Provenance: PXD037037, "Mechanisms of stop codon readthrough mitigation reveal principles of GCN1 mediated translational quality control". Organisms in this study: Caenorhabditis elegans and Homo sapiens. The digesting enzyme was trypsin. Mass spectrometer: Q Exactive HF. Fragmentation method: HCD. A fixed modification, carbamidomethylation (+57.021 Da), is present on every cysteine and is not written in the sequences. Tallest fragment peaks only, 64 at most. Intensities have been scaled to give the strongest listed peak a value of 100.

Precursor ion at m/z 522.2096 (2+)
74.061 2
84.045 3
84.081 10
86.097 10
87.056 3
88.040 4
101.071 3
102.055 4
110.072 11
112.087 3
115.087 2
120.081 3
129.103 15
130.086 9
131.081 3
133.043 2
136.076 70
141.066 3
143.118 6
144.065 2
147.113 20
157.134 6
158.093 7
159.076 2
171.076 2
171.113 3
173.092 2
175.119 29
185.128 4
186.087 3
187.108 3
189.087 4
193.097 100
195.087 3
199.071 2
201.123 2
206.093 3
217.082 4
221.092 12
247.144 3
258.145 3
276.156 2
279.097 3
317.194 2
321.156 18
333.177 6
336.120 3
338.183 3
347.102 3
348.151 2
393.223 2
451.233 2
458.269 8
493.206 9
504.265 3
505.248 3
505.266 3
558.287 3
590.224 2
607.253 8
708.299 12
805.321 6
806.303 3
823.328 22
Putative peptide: GYDTNCGEK
Probability: 0.99
Elemental formula: C41H62N12O18S | Theoretical neutral mass: 1042.4026 Da | Precursor error: +2.0 ppm | Bonds covered: 7 of 8 | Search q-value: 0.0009 | Source protein: ABC-type antigen peptide transporter (haf-2, O02086) | Organism: Caenorhabditis elegans | Observed mass: 1042.405 Da | Order not shown by the fragments: G1-Y2
Fragment ions: 193.097 (a2+), 136.076 (Imm-Y), 823.328 (y7+), 147.113 (y1+), 129.103 (y1-H2O+), 221.092 (b2+), 708.299 (y6+), 84.081 (Imm-K-NH3), 493.206 (y4+), 130.086 (y1-NH3+), 607.253 (y5+), 333.177 (y3+), 805.321 (y7-H2O+), 88.040 (Imm-D), 102.055 (Imm-E), 217.082 (internal DT), 189.087 (internal DT-CO), 347.102 (internal CGE), 258.145 (y2-H2O+), 84.045 (Imm-E-H2O), 806.303 (y7-NH3+), 336.120 (b3+), 279.097 (internal YD), 87.056 (Imm-N), 74.061 (Imm-T), 590.224 (y5-NH3+), 276.156 (y2+), 199.071 (internal DT-H2O), 133.043 (Imm-C(cam))